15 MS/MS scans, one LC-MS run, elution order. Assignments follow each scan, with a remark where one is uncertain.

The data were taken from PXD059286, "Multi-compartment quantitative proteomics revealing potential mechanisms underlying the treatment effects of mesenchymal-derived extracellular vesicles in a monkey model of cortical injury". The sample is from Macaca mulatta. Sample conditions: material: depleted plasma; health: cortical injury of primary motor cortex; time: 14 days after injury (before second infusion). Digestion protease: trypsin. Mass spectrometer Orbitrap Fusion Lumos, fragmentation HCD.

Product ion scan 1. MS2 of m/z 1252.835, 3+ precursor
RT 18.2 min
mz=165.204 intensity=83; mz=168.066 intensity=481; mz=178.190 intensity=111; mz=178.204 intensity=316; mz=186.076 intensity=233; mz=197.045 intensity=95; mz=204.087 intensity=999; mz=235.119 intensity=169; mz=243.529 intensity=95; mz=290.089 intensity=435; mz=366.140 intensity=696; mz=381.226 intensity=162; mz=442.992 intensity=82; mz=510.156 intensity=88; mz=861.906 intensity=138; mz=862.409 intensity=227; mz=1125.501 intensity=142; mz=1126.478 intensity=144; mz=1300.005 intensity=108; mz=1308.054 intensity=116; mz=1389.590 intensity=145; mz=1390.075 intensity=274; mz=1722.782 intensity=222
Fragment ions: nothing assigned
Plausible peptides: unknown

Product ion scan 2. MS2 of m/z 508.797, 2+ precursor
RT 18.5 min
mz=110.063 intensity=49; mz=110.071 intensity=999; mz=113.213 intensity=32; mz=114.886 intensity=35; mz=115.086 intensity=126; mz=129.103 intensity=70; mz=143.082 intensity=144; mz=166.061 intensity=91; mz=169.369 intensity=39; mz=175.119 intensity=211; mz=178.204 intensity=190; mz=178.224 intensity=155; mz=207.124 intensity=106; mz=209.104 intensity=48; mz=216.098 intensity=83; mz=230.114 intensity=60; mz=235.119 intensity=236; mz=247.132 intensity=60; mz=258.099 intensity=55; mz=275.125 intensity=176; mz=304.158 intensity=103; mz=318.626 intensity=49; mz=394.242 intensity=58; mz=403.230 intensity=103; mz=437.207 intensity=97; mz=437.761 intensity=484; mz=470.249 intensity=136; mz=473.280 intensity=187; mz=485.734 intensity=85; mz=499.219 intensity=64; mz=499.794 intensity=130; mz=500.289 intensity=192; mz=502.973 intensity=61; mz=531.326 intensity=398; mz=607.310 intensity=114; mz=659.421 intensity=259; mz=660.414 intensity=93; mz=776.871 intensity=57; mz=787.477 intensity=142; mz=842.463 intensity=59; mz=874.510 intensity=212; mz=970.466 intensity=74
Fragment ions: 531.326 y4; 175.119 y1; 500.289 p-NH3(2+); 499.794 p-H2O(2+); 304.158 y2; 403.230 y3; 842.463 b7
Plausible peptides:
- RTLDKVER (moderate)

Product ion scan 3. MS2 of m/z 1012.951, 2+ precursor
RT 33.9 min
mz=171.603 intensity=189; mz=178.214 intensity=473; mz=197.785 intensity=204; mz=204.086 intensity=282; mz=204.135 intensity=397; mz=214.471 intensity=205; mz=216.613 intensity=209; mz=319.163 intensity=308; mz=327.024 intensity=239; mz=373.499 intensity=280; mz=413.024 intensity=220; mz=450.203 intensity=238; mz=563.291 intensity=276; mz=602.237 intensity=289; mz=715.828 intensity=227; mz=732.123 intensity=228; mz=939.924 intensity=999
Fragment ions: nothing assigned
Plausible peptides: not identified

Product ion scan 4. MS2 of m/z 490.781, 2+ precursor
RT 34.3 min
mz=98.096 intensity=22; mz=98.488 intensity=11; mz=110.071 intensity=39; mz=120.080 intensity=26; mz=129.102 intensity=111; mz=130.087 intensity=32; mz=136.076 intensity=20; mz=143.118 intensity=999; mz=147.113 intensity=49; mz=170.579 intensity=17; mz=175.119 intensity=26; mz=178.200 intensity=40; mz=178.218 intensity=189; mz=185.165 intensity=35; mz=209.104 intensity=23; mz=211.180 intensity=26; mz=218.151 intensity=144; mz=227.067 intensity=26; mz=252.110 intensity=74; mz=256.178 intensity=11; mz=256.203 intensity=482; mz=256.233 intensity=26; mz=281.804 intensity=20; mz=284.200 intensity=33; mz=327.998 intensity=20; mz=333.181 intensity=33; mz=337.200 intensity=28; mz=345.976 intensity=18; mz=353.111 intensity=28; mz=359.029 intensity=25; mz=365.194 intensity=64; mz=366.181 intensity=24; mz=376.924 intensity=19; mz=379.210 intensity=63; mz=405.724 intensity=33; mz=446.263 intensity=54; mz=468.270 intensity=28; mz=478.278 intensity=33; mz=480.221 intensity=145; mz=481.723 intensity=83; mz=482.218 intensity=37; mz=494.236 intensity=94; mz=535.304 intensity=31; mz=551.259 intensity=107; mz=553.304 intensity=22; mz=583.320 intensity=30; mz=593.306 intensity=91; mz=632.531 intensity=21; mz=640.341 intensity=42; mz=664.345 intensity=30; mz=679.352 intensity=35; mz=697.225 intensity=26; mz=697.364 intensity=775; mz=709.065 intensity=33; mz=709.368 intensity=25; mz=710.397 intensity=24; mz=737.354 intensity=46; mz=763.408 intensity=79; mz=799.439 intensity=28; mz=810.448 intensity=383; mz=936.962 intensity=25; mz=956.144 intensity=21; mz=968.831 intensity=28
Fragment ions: 218.151 y2; 129.102 y1-H2O; 763.408 b7; 147.113 y1; 640.341 y6; 110.071 Imm-H; 130.087 y1-NH3; 664.345 b6; 583.320 y5
Plausible peptides:
- NILGEHVAK (moderate)

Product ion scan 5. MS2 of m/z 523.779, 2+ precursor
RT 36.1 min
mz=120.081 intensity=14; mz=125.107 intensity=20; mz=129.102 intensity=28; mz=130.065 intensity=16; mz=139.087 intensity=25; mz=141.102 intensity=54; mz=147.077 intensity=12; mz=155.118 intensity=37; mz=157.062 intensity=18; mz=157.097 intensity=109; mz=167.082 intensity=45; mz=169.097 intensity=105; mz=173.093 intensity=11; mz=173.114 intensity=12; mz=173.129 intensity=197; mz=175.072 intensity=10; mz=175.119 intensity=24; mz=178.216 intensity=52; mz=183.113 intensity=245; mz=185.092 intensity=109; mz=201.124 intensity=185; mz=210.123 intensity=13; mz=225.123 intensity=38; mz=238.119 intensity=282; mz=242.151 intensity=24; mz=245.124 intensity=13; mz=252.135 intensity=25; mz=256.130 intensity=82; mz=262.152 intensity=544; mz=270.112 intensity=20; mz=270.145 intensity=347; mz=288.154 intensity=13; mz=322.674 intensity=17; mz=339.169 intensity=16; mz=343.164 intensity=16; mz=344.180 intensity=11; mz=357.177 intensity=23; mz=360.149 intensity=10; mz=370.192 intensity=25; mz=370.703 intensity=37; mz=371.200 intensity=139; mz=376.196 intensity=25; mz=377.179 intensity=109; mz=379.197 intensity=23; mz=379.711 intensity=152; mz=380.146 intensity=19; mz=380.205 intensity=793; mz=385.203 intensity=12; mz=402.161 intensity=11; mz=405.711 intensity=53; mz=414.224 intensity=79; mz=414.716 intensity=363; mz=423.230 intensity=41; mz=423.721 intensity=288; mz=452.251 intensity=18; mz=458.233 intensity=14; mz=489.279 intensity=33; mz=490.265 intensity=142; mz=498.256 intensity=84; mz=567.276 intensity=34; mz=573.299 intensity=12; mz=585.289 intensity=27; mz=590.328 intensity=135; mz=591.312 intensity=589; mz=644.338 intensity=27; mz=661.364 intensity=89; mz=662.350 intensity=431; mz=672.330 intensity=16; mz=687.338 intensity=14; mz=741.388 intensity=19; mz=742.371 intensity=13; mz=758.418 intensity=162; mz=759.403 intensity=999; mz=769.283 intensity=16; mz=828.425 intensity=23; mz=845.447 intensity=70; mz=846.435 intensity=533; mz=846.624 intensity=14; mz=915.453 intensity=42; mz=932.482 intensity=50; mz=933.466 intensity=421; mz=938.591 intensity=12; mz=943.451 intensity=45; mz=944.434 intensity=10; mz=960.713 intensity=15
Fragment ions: 759.403 y7; 380.205 y7(2+); 846.435 y8; 662.350 y6; 414.716 y8-H2O(2+); 270.145 b3-H2O; 423.721 y8(2+); 183.113 b2-H2O; 173.129 a2; 201.124 b2; 371.200 y7-H2O(2+); 185.092 internal SP; 157.097 internal SP-CO; 167.082 internal SP-H2O; 129.102 y1-H2O; 644.338 y6-H2O; 828.425 y8-H2O; 741.388 y7-H2O; 322.674 y6-H2O(2+); 288.154 b3; 742.371 y7-NH3
Plausible peptides:
- SLSPSKGENK (weak)
Likely co-fragmented peptide: LSSPATLNSR, 2+, precursor 523.29. Ions: 175.119 y1; 262.152 y2; 376.196 y3; 489.279 y4; 590.328 y5; 661.364 y6; 758.418 y7; 845.447 y8; 932.482 y9

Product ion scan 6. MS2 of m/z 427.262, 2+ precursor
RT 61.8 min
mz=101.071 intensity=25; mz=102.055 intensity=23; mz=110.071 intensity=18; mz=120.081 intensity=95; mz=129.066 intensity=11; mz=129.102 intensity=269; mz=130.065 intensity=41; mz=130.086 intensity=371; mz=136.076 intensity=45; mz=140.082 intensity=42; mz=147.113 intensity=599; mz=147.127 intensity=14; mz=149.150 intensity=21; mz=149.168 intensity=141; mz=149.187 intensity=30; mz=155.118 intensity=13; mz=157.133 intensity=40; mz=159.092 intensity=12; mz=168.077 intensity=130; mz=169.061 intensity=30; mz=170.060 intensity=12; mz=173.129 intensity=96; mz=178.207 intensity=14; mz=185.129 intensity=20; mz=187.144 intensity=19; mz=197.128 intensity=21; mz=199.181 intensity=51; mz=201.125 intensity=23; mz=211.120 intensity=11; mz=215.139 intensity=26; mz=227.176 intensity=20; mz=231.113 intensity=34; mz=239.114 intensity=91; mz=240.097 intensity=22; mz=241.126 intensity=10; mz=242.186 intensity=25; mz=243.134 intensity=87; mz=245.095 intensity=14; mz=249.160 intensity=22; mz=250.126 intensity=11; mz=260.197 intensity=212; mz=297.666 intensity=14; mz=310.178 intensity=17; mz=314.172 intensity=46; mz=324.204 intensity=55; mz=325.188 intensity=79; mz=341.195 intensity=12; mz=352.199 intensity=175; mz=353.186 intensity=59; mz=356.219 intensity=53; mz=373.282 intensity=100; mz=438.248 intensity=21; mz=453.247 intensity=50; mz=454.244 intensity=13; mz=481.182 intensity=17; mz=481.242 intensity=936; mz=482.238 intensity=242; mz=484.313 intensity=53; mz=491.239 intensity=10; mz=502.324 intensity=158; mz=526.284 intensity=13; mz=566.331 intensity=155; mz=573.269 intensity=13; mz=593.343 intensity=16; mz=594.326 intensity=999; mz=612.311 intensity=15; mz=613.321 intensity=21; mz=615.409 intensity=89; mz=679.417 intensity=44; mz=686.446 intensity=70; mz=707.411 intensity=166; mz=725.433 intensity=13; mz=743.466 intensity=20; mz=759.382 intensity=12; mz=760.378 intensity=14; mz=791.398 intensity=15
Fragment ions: 594.326 b5; 481.242 b4; 147.113 y1; 130.086 y1-NH3; 129.102 y1-H2O; 260.197 y2; 707.411 b6; 566.331 a5; 373.282 y3; 325.188 a3; 353.186 b3; 484.313 y4-NH3; 199.181 internal LL-CO; 453.247 a4; 679.417 a6; 101.071 Imm-Q; 242.186 y2-H2O; 240.097 b2; 227.176 internal LL
Plausible peptides:
- [-17.0265]-QQLQLLK (weak)
Likely co-fragmented peptide: EFQLFSSPHGK, 3+, precursor 426.22. Ions: 341.195 y3; 438.248 y4; 612.311 y6; 759.382 y7

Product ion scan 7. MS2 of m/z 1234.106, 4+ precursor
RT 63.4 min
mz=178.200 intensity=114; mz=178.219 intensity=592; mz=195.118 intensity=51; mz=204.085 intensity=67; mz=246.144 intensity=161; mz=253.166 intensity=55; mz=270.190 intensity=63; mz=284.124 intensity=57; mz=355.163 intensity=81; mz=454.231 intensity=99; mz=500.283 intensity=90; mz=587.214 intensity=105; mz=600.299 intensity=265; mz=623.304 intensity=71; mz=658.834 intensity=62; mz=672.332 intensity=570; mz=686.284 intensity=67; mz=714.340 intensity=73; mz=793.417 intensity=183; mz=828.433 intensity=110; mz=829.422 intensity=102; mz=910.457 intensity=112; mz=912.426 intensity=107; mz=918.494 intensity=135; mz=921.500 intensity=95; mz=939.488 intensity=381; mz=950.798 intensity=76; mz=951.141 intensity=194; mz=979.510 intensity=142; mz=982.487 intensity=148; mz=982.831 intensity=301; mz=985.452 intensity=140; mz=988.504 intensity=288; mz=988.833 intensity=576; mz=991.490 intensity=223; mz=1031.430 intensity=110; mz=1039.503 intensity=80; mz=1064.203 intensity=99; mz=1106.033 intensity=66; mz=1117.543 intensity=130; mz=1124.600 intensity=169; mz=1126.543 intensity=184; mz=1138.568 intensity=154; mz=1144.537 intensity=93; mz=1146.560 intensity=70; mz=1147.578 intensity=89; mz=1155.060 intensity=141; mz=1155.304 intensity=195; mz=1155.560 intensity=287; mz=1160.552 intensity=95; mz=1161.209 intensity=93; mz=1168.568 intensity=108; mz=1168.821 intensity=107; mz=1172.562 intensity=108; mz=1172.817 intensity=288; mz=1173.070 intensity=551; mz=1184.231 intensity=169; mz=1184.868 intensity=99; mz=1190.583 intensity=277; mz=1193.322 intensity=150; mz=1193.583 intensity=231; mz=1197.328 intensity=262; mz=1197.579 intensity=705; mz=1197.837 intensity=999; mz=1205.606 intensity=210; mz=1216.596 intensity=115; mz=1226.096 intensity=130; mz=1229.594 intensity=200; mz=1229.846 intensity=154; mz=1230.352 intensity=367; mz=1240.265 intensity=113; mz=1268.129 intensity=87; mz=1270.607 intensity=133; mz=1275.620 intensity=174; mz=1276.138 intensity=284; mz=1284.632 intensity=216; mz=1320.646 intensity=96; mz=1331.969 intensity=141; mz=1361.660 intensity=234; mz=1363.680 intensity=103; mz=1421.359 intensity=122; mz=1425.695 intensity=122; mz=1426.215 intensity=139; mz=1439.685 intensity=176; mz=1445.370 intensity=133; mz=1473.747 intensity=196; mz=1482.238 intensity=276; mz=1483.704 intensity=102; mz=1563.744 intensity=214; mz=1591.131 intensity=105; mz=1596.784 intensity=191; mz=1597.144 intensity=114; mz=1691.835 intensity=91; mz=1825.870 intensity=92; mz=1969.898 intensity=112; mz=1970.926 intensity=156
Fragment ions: nothing assigned
Plausible peptides: no confident match

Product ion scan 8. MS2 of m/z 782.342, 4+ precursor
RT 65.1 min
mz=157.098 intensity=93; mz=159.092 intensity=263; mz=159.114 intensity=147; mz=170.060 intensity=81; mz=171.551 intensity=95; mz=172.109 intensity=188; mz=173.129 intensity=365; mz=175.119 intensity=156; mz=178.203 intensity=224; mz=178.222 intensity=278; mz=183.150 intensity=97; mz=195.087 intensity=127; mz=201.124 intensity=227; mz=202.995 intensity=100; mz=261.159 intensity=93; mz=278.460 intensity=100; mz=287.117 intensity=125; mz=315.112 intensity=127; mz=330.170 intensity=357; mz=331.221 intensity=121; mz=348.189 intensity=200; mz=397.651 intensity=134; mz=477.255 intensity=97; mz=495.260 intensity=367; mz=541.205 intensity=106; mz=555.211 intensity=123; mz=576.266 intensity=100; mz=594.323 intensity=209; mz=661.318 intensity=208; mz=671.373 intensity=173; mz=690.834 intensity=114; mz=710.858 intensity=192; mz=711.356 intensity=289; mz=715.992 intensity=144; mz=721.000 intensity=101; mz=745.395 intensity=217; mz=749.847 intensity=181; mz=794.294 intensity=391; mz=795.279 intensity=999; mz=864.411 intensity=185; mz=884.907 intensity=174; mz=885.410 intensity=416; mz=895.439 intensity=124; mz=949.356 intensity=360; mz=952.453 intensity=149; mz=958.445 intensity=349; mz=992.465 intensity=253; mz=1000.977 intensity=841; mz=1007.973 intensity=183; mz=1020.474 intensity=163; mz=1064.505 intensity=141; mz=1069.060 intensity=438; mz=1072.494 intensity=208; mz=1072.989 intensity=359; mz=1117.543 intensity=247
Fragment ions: 795.279 b7-NH3; 1000.977 y17(2+); 794.294 b7-H2O; 495.260 y4; 949.356 b9-NH3; 1072.989 y18-NH3(2+) iso1; 992.465 y17-NH3(2+); 594.323 y5; 1072.494 y18-NH3(2+); 348.189 y3; 952.453 y16(2+); 397.651 b7-H2O(2+); 315.112 internal PGC[+57.0215]; 721.000 y18(3+); 261.159 y2
Plausible peptides:
- QPC[+57.0215]HSSDPGC[+57.0215]PDDGRYQFNTNVVFSNK (strong)
Monoisotopic mass: 3125.3356 Da

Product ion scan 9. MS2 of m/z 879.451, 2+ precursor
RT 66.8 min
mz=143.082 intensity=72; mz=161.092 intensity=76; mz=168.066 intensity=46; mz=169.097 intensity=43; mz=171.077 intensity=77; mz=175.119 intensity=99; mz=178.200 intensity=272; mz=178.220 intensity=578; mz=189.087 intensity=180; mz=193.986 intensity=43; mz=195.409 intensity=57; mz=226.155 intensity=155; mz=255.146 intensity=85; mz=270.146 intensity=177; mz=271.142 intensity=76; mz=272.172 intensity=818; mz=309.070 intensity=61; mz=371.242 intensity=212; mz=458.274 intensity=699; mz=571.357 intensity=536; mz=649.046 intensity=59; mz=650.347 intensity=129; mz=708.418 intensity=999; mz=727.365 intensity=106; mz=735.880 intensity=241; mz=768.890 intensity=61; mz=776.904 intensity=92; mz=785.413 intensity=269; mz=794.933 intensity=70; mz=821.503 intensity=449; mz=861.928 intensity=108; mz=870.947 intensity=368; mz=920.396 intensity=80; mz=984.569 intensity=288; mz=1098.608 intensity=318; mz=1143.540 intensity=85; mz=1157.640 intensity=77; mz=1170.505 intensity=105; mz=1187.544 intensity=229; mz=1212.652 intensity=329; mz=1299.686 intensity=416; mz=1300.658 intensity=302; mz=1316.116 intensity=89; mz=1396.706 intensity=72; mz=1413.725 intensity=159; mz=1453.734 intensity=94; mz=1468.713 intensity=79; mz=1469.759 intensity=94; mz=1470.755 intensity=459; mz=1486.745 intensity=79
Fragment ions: nothing assigned
Plausible peptides: not identified

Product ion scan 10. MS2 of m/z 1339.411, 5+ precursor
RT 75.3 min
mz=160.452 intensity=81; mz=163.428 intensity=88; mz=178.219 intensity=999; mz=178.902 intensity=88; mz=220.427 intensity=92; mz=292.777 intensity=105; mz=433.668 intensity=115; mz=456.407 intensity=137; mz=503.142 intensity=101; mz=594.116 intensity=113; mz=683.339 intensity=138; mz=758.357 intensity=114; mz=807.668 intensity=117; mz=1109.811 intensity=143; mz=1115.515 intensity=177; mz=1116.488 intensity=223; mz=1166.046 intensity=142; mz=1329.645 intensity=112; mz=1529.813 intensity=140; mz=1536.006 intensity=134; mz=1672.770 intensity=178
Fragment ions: nothing assigned
Plausible peptides: unassigned

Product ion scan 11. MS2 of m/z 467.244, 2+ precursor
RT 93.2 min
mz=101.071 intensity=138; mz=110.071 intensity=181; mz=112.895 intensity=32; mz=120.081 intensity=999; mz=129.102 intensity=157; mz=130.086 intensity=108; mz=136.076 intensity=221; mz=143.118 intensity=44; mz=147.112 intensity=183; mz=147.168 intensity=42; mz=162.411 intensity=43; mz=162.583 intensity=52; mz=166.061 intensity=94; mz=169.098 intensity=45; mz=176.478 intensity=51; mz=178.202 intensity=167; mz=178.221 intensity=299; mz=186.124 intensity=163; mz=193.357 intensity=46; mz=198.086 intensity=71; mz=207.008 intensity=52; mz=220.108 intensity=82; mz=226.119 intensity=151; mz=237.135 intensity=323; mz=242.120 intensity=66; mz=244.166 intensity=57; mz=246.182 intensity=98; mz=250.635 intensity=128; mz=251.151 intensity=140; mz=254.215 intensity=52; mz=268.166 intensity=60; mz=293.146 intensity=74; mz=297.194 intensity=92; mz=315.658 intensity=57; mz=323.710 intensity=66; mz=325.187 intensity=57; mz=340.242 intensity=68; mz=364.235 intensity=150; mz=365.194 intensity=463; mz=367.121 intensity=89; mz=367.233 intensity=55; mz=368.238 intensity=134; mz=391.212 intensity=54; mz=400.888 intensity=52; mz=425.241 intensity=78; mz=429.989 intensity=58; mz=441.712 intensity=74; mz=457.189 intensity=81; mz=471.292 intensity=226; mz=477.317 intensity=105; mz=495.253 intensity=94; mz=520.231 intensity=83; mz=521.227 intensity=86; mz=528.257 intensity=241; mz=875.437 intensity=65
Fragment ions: nothing assigned
Plausible peptides: no confident match

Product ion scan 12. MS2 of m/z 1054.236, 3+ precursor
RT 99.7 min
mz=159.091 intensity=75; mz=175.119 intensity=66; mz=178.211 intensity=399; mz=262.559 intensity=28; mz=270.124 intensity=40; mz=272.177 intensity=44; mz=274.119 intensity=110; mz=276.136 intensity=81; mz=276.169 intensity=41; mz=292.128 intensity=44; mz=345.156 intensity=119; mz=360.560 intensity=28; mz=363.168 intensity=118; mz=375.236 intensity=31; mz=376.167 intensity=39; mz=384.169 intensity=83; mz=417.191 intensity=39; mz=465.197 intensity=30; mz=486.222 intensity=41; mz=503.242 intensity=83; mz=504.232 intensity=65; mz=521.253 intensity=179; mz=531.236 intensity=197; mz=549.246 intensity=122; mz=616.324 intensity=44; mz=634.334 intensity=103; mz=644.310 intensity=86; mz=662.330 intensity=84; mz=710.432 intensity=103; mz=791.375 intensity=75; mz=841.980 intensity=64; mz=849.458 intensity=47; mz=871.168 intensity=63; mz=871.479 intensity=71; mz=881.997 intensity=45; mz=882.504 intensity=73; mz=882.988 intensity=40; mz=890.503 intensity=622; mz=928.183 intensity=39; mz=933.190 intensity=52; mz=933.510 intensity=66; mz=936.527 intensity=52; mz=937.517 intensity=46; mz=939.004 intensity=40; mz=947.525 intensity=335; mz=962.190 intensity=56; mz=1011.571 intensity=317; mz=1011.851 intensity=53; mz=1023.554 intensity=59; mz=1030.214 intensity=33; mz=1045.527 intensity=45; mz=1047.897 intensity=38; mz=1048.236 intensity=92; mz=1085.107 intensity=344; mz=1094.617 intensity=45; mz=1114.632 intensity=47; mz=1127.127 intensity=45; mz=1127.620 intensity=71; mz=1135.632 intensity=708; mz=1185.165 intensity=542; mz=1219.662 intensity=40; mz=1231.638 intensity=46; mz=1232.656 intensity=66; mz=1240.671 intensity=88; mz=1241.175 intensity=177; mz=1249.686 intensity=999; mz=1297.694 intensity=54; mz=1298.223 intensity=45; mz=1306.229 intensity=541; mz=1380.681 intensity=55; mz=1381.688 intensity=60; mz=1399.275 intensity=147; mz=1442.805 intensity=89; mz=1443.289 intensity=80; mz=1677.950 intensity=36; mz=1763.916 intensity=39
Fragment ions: nothing assigned
Plausible peptides: not identified
Seems to contain ions of: AGFSWIEVTFKNPPVRVHASPEHVVVTR, 3+, precursor 1053.90. Ions: 175.119 y1; 276.136 b3; 276.169 y2; 363.168 b4; 375.236 y3; 549.246 b5; 662.330 b6; 710.432 y6; 791.375 b7; 936.527 y8; 1023.554 y9

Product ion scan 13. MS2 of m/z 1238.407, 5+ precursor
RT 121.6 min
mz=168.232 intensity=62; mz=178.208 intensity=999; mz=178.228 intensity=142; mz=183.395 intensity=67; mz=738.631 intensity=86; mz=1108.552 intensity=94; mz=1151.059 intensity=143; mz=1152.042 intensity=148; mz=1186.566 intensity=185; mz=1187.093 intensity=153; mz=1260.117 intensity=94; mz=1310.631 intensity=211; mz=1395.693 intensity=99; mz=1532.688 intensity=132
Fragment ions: nothing assigned
Plausible peptides: no peptide assigned

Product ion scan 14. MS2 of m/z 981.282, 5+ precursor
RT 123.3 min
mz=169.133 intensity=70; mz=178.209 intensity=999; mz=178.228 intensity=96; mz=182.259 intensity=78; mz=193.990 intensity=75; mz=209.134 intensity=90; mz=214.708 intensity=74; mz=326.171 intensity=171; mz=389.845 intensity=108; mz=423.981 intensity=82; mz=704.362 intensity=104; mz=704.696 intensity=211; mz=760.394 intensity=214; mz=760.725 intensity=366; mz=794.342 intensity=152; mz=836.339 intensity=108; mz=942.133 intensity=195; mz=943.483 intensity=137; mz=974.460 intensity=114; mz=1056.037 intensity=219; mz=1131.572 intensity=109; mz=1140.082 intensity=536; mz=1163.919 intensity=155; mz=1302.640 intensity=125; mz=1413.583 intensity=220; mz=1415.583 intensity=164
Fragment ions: nothing assigned
Plausible peptides: no peptide assigned

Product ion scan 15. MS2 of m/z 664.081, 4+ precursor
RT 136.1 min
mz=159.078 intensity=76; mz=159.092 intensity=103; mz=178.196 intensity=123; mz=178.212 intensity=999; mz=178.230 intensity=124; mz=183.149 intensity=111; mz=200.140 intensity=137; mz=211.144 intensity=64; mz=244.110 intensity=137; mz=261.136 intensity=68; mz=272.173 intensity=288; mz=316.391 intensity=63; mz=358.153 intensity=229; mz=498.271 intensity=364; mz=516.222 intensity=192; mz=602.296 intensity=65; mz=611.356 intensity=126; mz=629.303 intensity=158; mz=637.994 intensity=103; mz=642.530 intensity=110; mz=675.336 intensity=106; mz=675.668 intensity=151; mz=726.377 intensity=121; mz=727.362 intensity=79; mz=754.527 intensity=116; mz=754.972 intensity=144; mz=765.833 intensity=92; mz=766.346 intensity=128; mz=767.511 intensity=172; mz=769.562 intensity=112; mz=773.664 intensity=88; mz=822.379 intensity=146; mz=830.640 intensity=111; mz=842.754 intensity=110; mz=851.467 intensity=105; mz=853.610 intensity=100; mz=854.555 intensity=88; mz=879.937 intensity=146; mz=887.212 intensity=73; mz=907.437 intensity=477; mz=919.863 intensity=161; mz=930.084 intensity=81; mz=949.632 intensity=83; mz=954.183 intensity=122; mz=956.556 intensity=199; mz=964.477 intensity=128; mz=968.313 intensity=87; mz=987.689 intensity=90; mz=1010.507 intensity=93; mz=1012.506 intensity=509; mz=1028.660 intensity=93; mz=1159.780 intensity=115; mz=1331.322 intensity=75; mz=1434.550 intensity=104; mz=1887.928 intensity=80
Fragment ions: nothing assigned
Plausible peptides: none found